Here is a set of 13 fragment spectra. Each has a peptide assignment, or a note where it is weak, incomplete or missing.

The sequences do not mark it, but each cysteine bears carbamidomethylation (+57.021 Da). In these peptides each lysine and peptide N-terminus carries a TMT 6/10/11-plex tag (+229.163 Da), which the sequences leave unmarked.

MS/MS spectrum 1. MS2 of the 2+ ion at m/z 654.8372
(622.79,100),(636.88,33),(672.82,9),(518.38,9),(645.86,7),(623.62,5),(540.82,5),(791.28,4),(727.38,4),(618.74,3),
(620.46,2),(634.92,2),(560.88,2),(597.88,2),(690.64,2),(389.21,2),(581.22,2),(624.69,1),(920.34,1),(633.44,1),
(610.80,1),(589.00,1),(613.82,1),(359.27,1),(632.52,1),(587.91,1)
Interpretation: unidentified

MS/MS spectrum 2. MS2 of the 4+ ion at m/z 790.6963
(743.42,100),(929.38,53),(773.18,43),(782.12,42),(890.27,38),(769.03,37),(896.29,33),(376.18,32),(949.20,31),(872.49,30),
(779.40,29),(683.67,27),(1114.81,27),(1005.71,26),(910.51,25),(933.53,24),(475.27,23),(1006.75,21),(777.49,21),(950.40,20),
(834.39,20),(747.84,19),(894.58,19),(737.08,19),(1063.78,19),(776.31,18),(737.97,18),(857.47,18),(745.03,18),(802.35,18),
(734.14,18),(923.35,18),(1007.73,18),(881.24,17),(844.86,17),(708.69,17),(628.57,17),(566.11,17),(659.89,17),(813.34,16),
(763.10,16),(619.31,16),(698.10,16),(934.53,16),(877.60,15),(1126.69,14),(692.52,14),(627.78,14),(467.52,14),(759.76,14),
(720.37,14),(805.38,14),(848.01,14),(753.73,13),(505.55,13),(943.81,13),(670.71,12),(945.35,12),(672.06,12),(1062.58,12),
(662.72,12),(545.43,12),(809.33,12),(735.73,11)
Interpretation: none found

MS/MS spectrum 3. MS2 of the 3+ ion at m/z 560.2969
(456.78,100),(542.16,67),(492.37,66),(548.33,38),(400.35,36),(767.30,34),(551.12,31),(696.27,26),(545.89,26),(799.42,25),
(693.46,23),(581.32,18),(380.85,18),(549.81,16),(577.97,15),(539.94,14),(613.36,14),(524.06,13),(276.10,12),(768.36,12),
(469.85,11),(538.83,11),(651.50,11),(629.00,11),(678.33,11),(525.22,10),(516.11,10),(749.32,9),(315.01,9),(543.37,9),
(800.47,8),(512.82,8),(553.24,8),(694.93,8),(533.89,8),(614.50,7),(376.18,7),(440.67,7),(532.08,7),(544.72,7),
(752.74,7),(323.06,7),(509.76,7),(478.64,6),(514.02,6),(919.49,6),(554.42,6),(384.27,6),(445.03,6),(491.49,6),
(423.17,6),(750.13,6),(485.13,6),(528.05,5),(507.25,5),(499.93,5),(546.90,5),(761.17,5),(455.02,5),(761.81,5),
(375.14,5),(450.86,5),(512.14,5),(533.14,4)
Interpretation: LAAQWLADGTM[+15.9949]TR 0.99
Fragment ions: 456.78 (b6++) | 492.37 (b7++) | 400.35 (b5++) | 767.30 (y7) | 696.27 (y6) | 799.42 (b5) | 693.46 (b11-H2O++) | 581.32 (y5) | 549.81 (b8++) | 613.36 (b4) | 276.10 (y2) | 768.36 (y7 13C) | 629.00 (b10++) | 749.32 (y7-H2O) | 800.47 (b5 13C) | 533.89 (y9++) | 614.50 (b4 13C) | 440.67 (y8++) | 384.27 (y7++) | 423.17 (y3) | 750.13 (y7-H2O 13C)

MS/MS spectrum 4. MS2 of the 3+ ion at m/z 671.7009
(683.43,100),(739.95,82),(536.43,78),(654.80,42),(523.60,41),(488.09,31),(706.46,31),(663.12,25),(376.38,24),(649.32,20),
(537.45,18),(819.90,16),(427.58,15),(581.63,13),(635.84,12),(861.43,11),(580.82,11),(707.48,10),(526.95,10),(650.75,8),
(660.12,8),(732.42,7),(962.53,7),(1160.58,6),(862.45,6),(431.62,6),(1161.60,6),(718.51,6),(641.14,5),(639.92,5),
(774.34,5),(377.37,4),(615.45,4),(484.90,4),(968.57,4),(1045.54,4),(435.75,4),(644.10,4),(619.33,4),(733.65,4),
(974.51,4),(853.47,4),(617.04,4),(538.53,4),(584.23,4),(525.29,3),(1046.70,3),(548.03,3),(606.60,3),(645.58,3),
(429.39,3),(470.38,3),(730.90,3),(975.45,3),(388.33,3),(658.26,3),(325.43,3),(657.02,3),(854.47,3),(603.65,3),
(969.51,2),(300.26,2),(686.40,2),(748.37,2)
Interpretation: QNFIELADFGLCK 0.99
Fragment ions: 536.43 (y2) | 654.80 (b9++) | 523.60 (b7++) | 488.09 (b6++) | 706.46 (y4) | 376.38 (y1) | 649.32 (y3) | 537.45 (y2 13C) | 427.58 (y5++) | 861.43 (b5) | 580.82 (b8++) | 707.48 (y4 13C) | 732.42 (b4) | 1160.58 (b8) | 862.45 (b5 13C) | 1161.60 (b8 13C) | 377.37 (y1 13C) | 484.90 (y6++) | 968.57 (y6) | 1045.54 (b7) | 619.33 (b3) | 974.51 (b6) | 853.47 (y5) | 1046.70 (b7 13C) | 975.45 (b6 13C) | 854.47 (y5 13C) | 969.51 (y6 13C)

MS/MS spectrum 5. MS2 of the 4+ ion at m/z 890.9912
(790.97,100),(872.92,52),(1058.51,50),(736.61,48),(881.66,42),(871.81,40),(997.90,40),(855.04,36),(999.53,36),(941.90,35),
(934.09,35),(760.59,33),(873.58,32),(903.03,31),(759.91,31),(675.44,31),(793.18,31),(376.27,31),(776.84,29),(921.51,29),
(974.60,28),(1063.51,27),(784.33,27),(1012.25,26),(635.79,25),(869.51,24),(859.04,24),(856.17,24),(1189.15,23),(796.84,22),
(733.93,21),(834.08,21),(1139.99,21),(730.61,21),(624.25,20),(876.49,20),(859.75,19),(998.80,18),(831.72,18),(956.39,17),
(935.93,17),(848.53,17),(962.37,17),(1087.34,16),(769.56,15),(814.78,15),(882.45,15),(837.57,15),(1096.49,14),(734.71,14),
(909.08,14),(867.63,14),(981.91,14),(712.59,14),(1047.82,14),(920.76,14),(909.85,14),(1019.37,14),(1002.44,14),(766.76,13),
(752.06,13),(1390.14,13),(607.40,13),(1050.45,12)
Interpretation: unidentified

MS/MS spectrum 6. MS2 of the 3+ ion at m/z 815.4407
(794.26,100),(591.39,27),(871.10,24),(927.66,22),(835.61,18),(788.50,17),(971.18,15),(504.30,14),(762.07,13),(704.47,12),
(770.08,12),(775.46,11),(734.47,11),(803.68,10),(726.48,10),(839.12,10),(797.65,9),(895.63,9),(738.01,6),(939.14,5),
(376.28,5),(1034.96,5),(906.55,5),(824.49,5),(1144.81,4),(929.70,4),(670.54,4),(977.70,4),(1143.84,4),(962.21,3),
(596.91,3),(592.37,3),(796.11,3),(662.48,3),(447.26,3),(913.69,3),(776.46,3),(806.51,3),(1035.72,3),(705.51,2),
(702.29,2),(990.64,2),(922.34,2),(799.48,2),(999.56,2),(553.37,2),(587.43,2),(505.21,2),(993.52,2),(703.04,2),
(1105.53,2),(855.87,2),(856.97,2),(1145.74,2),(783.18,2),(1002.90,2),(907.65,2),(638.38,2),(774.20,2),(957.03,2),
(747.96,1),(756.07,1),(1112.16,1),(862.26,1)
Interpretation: KFPCNSMQAM[+15.9949]ALSGAK 0.85; KFPCNSM[+15.9949]QAMALSGAK 0.10
Fragment ions for the first candidate: 591.39 (y4) | 871.10 (b11++) | 927.66 (b12++) | 835.61 (b10++) | 971.18 (b13++) | 504.30 (y3) | 762.07 (b9++) | 704.47 (y5) | 775.46 (y6) | 734.47 (b2) | 726.48 (b8++) | 376.28 (y1) | 1034.96 (b15++) | 670.54 (y11++) | 596.91 (b6++) | 592.37 (y4 13C) | 447.26 (y2) | 776.46 (y6 13C) | 705.51 (y5 13C) | 999.56 (b14++) | 587.43 (b1) | 505.21 (y3 13C) | 993.52 (y8)

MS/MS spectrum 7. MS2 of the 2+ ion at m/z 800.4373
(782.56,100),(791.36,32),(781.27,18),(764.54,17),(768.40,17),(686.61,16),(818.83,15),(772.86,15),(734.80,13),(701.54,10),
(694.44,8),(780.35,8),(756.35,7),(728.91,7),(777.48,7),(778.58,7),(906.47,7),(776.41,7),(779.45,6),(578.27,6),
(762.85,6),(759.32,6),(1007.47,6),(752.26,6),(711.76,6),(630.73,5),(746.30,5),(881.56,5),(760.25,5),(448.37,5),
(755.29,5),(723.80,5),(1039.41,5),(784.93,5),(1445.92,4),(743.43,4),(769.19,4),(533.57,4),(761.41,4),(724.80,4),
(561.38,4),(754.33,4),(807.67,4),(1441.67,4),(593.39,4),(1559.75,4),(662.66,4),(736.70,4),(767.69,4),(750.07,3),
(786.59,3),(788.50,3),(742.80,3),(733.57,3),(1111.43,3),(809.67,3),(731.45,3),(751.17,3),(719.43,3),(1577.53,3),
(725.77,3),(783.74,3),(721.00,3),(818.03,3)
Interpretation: none found

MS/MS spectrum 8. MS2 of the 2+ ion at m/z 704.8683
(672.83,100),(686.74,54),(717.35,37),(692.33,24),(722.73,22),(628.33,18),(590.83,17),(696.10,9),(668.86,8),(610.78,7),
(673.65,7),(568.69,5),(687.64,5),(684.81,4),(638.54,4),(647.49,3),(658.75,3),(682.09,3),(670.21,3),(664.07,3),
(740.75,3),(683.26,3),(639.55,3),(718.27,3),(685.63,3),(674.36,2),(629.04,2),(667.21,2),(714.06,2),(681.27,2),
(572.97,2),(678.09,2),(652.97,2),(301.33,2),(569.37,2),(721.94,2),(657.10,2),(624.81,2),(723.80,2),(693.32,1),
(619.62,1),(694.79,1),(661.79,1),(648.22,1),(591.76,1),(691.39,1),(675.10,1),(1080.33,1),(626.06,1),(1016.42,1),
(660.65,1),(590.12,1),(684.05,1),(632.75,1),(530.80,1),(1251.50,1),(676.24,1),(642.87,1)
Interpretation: unknown

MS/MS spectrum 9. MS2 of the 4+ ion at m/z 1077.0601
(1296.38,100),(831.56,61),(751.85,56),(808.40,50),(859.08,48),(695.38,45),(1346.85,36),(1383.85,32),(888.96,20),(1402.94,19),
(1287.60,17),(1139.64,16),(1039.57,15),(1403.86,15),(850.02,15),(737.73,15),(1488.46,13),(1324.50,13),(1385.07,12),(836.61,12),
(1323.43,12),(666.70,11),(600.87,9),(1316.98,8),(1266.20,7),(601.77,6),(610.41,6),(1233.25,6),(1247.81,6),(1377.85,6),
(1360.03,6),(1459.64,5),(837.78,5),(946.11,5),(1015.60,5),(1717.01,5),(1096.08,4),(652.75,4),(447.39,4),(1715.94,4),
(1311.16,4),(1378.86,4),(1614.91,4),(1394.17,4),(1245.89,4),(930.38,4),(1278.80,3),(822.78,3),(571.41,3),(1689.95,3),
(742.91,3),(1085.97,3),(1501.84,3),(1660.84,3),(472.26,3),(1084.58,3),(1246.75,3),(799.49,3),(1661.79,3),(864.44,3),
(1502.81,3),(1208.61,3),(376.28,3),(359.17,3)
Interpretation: ELVKGTNMGILTPSESLGEDDCRFLSCNLYAK 0.99
Fragment ions: 751.85 (b10++) | 808.40 (b11++) | 695.38 (b9++) | 1402.94 (y22++) | 1323.43 (b21++) | 666.70 (b8++) | 600.87 (b7++) | 610.41 (y3) | 946.11 (y13++) | 1717.01 (b12 13C) | 447.39 (y2) | 1715.94 (b12) | 1614.91 (b11) | 1278.80 (y30+++) | 571.41 (b3) | 1501.84 (b10) | 472.26 (b2) | 1084.58 (y7) | 1502.81 (b10 13C) | 376.28 (y1) | 359.17 (b1)

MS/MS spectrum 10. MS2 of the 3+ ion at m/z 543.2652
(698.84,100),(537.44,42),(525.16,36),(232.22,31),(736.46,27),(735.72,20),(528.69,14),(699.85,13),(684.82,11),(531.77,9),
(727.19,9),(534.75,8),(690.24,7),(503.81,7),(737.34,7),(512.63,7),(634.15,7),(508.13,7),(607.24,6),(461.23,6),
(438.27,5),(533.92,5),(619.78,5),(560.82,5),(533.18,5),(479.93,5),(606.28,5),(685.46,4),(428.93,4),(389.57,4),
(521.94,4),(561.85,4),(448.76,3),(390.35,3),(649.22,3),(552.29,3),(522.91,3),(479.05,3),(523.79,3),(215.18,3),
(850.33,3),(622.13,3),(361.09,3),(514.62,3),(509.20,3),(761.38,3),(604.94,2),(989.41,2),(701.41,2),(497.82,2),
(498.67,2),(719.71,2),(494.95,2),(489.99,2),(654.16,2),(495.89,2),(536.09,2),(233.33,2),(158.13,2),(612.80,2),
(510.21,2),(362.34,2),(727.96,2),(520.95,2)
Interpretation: CASTSNRNFEGR 0.99
Fragment ions: 698.84 (b10++) | 537.44 (parent-H2O+++) | 232.22 (y2) | 736.46 (b5) | 531.77 (y9-H2O++) | 727.19 (b11++) | 503.81 (b7++) | 737.34 (b5 13C) | 461.23 (b2) | 619.78 (y11++) | 560.82 (b8++) | 649.22 (b4) | 215.18 (y2-NH3) | 850.33 (b6)

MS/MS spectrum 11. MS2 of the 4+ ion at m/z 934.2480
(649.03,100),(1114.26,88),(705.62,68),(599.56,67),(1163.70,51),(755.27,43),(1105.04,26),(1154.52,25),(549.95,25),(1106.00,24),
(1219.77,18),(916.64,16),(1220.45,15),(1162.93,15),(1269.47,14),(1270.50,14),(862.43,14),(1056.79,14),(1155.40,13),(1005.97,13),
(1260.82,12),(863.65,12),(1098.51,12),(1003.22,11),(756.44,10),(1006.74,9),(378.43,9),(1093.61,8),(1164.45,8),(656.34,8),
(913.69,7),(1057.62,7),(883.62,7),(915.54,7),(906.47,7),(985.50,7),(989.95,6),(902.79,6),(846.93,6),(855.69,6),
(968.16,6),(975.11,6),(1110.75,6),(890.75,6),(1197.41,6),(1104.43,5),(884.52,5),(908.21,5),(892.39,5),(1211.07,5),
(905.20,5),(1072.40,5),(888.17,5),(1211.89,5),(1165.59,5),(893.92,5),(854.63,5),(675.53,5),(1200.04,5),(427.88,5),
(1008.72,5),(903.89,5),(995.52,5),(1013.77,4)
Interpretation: unidentified

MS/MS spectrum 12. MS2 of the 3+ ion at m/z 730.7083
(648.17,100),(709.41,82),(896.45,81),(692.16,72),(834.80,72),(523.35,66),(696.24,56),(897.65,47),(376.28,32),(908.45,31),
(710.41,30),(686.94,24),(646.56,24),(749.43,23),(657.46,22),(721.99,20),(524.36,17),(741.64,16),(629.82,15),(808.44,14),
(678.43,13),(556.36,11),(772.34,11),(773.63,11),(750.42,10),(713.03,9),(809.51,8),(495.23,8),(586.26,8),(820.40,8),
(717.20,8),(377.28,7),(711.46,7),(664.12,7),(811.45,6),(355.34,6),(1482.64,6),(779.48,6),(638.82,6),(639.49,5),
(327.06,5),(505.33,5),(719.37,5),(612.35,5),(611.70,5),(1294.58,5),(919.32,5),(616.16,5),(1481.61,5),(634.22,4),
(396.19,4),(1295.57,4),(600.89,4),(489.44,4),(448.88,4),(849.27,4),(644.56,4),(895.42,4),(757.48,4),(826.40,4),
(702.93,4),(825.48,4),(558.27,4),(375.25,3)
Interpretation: DFSVAFPDNCVWFK 0.99
Fragment ions: 648.17 (y8++) | 709.41 (y3) | 896.45 (b6) | 692.16 (b10++) | 834.80 (b12++) | 523.35 (y2) | 376.28 (y1) | 710.41 (y3 13C) | 749.43 (b5) | 524.36 (y2 13C) | 741.64 (b11++) | 808.44 (y4) | 678.43 (b4) | 750.42 (b5 13C) | 809.51 (y4 13C) | 377.28 (y1 13C) | 355.34 (y3++) | 638.82 (y8-H2O++) | 505.33 (y2-H2O) | 1294.58 (y8) | 1481.61 (b11) | 1295.57 (y8 13C) | 825.48 (b12-H2O++)

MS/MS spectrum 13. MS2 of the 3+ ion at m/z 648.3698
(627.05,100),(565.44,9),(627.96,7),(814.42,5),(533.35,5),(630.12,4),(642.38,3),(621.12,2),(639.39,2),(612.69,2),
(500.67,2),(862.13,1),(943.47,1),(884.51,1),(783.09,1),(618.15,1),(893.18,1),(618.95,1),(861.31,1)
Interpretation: unknown

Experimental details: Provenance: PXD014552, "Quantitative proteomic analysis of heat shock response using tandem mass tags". organism=Saccharomyces cerevisiae. Reduction (TCEP), alkylation (iodoacetamide), chloroform-methanol cleanup, trypsin digestion, Sep-Pak desalting, TMT 2-plex labelling, basic-pH C18 fractionation into super-fractions, nano-LC C18 on Orbitrap Fusion/Lumos with CID MS2 ion trap and SPS-HCD MS3 (multinotch). The fragment scans are low resolution (about ±0.5 m/z).